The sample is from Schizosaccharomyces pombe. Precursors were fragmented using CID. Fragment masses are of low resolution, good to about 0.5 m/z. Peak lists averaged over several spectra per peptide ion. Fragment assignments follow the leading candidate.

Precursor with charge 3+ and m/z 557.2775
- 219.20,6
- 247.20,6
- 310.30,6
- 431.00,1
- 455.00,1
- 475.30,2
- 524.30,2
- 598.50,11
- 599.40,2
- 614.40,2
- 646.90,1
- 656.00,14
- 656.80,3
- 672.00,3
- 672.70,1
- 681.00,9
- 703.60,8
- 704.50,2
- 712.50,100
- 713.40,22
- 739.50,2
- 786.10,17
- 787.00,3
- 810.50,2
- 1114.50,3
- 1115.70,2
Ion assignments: {"712.50": "y12 2+", "786.10": "y13 2+", "656.00": "y11 2+", "598.50": "y10 2+", "681.00": "b12 2+", "703.60": "y12-H2O 2+", "310.30": "y2", "247.20": "b2", "219.20": "a2", "672.00": "b12-H2O 2+", "524.30": "y4", "614.40": "b11-H2O 2+", "475.30": "b4", "810.50": "y7", "739.50": "y6"}
Sequences that fit:
1. VFLDNRDANTVDYK | 99%
Chemical formula: C73H112N20O25; Calculated monoisotopic mass: 1668.8107 Da; Explained intensity: 82%; Cleavages seen: 8 of 13; Source protein: Small ribosomal subunit protein eS7 (rps7, Q10101); Residues: 154-167; Order not fixed by the main ion series: N5-D7, N9-T10, V11-D12, Y13-K14